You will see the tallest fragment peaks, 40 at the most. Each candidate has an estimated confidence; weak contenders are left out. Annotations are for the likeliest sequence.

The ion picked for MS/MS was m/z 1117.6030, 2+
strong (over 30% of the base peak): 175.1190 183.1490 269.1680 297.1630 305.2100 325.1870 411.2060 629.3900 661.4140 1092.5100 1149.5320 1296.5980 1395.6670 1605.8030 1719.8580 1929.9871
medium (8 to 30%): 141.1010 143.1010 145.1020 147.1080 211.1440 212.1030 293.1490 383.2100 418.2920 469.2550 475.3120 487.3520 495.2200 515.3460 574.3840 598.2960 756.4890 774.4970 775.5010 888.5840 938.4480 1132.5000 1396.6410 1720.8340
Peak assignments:
175.1190 → y1 +R
469.2550 → y3 +FF
598.2960 → y4 +E
1092.5100 → y9
1149.5320 → y10 +G
1296.5980 → y11 +F
1395.6670 → y12 +V
1605.8030 → y14 +PI
1719.8580 → y15 +N
515.3460 → b2 +[+304.2054]-PI
629.3900 → b3 +N
1132.5000 → y10-NH3
487.3520 → a2
183.1490 → int(PI-CO)
211.1440 → int(PI)
212.1030 → int(NP)
325.1870 → int(INP)
495.2200 → int(PGPNE)
305.2100 → whole tag
Best candidate: [+304.2054]-PINPIVFGPGPNEEFFR 99%
Molecular formula: C99[13C]7H156N25[15N]O27
Calculated monoisotopic mass: 2233.1838 Da
Explained intensity: 53%
Backbone bonds with an ion: 9 of 16
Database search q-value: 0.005
Protein match: Uncharacterized protein (PHATRDRAFT_44488, B7FUA4)
Precursor neutral mass: 2233.191 Da
Peptide ends: one end was not made by the enzyme
Residues the ladder does not order: P1-I2, P4-I5, P9-E13

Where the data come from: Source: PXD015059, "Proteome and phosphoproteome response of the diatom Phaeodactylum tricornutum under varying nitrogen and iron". Sample: Phaeodactylum tricornutum. Experimental condition: material: cells. Enzyme used for proteolysis: trypsin. Acquisition instrument: LTQ Orbitrap Velos.